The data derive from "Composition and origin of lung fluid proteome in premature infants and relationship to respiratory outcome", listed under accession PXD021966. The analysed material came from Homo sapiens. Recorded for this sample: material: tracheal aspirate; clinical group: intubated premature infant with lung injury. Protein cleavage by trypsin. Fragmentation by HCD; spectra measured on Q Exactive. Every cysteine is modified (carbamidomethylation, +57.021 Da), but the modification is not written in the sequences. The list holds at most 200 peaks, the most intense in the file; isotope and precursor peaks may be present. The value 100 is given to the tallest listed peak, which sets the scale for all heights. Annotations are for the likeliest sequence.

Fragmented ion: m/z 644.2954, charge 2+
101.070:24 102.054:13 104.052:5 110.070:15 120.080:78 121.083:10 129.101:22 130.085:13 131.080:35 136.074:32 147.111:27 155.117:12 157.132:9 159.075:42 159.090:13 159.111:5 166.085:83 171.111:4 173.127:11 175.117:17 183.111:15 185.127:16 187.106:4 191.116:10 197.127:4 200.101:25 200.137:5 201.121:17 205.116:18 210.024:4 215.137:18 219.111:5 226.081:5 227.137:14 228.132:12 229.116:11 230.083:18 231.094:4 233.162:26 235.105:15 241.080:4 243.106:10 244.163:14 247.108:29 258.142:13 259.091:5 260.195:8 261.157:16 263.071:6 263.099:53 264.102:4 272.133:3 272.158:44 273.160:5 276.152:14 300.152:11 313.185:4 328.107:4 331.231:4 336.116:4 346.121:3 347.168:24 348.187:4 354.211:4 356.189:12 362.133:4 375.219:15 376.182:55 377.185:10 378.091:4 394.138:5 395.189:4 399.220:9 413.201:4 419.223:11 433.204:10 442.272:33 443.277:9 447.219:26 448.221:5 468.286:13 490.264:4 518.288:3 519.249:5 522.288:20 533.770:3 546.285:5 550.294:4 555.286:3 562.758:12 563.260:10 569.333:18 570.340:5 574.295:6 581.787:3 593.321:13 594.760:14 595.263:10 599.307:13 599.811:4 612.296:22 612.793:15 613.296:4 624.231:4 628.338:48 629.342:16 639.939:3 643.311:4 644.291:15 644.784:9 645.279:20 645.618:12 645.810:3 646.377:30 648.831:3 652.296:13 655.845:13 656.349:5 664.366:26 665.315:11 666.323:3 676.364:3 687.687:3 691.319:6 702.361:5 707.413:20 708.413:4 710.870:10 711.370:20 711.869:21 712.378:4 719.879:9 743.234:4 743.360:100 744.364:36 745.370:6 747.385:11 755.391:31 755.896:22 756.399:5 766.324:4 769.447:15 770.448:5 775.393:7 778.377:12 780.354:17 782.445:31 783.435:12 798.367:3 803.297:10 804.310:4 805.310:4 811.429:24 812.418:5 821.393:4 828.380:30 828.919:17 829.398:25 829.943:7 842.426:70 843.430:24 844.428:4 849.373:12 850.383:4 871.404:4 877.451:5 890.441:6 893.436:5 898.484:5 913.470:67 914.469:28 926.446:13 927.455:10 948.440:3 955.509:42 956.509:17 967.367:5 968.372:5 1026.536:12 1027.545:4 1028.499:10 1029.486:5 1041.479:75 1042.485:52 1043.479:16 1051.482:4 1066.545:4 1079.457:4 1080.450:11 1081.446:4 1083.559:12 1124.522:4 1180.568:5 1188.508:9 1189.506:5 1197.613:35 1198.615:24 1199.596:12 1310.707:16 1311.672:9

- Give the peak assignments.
  147.11 = y1 +K | 276.15 = y2 +E | 375.22 = y3 +V | 522.29 = y4 +F | 593.32 = y5 +A | 664.37 = y6 +A | 811.43 = y7 +F | 926.45 = y8 +D | 1041.48 = y9 +D | 1188.51 = y10 +M[Oxidation] | 594.76 = y10^2+ | 247.11 = b2 +VM[Oxidation] | 362.13 = b3 +D | 624.23 = b5 +DF | 129.10 = y1-18 | 130.09 = y1-17 | 258.14 = y2-18 | 562.76 = y10-64^2+ | 183.11 = b2-64 | 849.37 = b8-64 | 948.44 = b9-64 | 219.11 = a2 | 612.30 = precursor-64^2+ | 644.29 = precursor^2+ | 102.05 = E immonium | 104.05 = M immonium | 120.08 = F immonium | 121.08 = F immonium isotope | 563.26 = y10-64^2+ isotope | 595.26 = y10^2+ isotope | 612.79 = precursor-64^2+ isotope | 613.30 = precursor-64^2+ 2nd isotope | 850.38 = b8-64 isotope | 927.46 = y8 isotope | 1042.49 = y9 isotope | 1189.51 = y10 isotope

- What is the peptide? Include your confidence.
  VM[Oxidation]DDFAAFVEK [99%]

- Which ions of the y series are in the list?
  y1, y2, y3, y4, y5, y6, y7, y8, y9 and y10.